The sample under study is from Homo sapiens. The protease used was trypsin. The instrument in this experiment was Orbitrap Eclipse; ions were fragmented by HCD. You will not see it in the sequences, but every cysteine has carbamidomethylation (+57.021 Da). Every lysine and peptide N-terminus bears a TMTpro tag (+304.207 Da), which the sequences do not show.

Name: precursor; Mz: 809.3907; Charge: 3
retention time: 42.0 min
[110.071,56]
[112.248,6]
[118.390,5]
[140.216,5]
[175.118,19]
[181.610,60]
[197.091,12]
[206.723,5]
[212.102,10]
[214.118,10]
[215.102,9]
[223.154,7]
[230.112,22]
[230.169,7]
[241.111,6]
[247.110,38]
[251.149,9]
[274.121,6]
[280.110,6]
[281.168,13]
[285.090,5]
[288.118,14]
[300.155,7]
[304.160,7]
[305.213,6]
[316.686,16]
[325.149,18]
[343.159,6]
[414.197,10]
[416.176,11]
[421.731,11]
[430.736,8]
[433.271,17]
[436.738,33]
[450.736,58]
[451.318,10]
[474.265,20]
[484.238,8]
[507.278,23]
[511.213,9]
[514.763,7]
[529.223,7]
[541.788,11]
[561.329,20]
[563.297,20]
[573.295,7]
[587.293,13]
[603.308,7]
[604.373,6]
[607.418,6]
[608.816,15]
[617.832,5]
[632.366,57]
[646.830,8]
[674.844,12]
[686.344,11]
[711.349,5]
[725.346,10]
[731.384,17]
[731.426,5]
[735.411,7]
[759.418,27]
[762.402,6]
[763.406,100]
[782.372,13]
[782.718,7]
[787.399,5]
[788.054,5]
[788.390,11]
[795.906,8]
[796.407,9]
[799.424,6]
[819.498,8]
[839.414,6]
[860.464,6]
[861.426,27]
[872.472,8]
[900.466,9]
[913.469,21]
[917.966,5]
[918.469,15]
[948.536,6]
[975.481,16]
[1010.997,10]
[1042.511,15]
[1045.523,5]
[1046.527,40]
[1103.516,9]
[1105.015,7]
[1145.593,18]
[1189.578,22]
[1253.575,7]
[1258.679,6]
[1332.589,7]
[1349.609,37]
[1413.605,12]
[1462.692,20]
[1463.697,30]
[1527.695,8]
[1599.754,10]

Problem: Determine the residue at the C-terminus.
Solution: Arginine, written R.

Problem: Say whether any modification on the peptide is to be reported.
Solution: Yes. To be listed: oxidation on M12.

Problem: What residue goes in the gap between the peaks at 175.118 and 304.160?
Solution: Gap: 129.042 | Match: glutamate (E) | Residue mass: 129.043

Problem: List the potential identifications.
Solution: QQAMHLCFENLM(+15.99)EGIER
Confidence: secure, 99%

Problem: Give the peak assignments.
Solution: 763.41 b4; 450.74 b5^2; 632.37 b3; 110.07 immonium H; 1349.61 y11-64; 1463.70 y12-64+i; 507.28 b6^2; 1189.58 y10-64; 913.47 y8-64; 561.33 b2; 1462.69 y12-64; 474.27 y4; 175.12 y1; 433.27 b1; 1042.51 y9-64; 782.37 b10^2; 587.29 b7^2; 1413.61 y11; 686.34 y6-64; 788.39 p-64^3+i; 1599.75 y13-64; 725.35 b9^2; 900.47 b5; 872.47 a5; 300.16 EGI internal; 603.31 y5; 1253.58 y10; 735.41 a4; 304.16 y2; 305.21 tag ion; 604.37 a3; 799.42 y7-64; 788.05 p-64^3

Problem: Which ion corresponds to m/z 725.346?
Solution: The signal at m/z 725.346 corresponds to b9^2, namely the first 9 residues (QQAMHLCFE), charge 2+.

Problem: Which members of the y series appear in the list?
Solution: y1, y2, y4, y5, y10 and y11.

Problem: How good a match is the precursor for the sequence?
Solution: The calculated m/z equals 809.3910; accordingly, the error equals -0.4 ppm.